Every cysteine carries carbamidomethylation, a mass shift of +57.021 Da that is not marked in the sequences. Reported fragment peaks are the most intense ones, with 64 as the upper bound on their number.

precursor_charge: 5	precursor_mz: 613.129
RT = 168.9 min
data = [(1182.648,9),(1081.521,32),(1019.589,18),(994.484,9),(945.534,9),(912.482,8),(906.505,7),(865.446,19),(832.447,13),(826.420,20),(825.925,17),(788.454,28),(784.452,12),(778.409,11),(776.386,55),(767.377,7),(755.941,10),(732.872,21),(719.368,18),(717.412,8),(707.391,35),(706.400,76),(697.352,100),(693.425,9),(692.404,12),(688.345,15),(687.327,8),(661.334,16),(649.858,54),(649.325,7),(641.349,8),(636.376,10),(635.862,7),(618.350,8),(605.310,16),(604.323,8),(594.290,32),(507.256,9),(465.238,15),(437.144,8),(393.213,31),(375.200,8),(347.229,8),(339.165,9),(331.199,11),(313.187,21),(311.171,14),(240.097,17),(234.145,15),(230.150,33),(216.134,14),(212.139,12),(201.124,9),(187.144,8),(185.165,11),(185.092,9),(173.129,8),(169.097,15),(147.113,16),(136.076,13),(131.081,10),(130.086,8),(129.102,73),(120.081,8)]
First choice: TKYPTQSGKPPLLVSAPSKSESALSCLSK (99%)
Elemental formula: C134H225N35O44S; Intensity explained: 73%; Organism: Homo sapiens; Neutral mass: 3060.609 Da; Stretches of unproven order: T1-K2, P4-Q6, S7-L12, P17-S18, A23-L24
Peak annotations: 697.35: y13²⁺, 706.40: b13²⁺, 129.10: y1-H2O, 776.39: y15²⁺, 649.86: b12²⁺, 230.15: b2, 1081.52: y10, 594.29: y5, 393.21: b3, 313.19: internal PSK, 732.87: y14²⁺, 826.42: y16²⁺+i, 865.45: y8, 719.37: b6, 825.93: y16²⁺, 605.31: y11²⁺, 147.11: y1, 688.35: y13-H2O²⁺, 465.24: y13³⁺, 169.10: internal AP, 234.15: y2, 216.13: y2-H2O, 136.08: Imm-Y, 212.14: b2-H2O, 778.41: y7, 755.94: b14²⁺, 201.12: internal LS, 994.48: y9, 185.09: internal PS, 507.26: y4, 618.35: b18³⁺, 347.23: y3, 375.20: b3-H2O, 173.13: internal LS-CO, 641.35: b12-NH3²⁺, 130.09: y1-NH3, 767.38: y15-H2O²⁺

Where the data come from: Sampled organism(s): Homo sapiens. Cleaved with trypsin. Fragmentation: HCD.